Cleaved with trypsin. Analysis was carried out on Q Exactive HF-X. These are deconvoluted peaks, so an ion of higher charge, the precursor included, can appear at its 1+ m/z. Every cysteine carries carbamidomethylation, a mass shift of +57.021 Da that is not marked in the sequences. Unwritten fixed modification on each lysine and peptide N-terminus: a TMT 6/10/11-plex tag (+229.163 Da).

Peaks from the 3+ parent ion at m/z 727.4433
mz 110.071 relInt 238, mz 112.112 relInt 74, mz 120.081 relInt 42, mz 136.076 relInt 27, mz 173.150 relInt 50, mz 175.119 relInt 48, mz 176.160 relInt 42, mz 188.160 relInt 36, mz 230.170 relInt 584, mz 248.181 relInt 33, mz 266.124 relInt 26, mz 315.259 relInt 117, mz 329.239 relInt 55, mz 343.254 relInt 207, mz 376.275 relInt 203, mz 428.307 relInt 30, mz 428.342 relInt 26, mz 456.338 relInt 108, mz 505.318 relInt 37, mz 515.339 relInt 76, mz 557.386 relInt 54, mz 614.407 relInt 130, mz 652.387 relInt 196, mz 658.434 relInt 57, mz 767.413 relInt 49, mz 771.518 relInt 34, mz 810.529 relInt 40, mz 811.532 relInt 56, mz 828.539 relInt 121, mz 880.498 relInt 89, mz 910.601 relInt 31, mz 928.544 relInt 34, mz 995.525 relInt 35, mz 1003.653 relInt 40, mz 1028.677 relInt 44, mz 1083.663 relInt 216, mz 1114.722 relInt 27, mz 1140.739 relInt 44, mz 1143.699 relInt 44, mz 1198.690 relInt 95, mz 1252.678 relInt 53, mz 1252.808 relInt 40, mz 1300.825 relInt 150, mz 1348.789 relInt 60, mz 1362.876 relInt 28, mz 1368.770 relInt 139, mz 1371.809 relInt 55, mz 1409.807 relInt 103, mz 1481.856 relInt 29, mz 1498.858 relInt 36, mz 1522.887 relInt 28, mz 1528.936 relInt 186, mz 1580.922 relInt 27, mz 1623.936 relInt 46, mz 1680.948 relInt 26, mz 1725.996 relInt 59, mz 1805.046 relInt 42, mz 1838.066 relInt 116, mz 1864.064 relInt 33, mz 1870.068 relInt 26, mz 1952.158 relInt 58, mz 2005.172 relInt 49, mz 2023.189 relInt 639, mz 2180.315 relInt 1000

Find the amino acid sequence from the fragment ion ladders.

The neutral mass is 2179.308 Da for the 3+ precursor at m/z 727.4433.

The y ladder begins at 19.018 (water plus a proton) and is read from the C-terminus:
y1 376.275: +357.257 = K(+229.16)
y2 505.318: +129.043 = E
y3 652.387: +147.069 = F
y4 767.413: +115.026 = D
y5 880.498: +113.085 = L/I
y6 995.525: +115.027 = D
y8 1409.807: +414.282 = a gap that could be G + K(+229.16)
y9 1522.887: +113.080 = L/I
y10 1623.936: +101.049 = T
y12 1838.066: +214.130 = a gap that could be L/I + T
MH+ - last y ion: 342.25 = L/I with the terminal +229.16

b ions, from the N-terminus, starting at a proton (1.007):
b1 343.254: +342.247 = L/I with the terminal +229.16
b2 456.338: +113.084 = L/I
b3 557.386: +101.048 = T
b4 658.434: +101.048 = T
b5 771.518: +113.084 = L/I
b6 828.539: +57.021 = G
b8 1300.825: +472.286 = a gap that could be D + K(+229.16)
b10 1528.936: +228.111 = a gap that could be D + L/I, or E + V, or M + P
b12 1805.046: +276.110 = a gap that could be E + F
From: last b ion; to: whole peptide (MH+ - H2O); difference: 357.26 = K(+229.16)

The complement of y 995.525 lies 357.26 from b 828.539: K(+229.16)

Peptide match LLTTIGKDLDFEK; calc. mass 2179.307 Da. The steps do not tell L from I, so the letters chosen there are not shown by the ladders.

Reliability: 0.99
What each peak is:
376.275: y1
505.318: y2
652.387: y3
767.413: y4
880.498: y5
995.525: y6
1409.807: y8
1522.887: y9
1623.936: y10
1838.066: y12
343.254: b1
456.338: b2
557.386: b3
658.434: b4
771.518: b5
828.539: b6
1300.825: b8
1528.936: b10
1805.046: b12
810.529: b6-H2O
315.259: a1
428.342: a2
2180.315: p
120.081: imm(F)
230.170: whole tag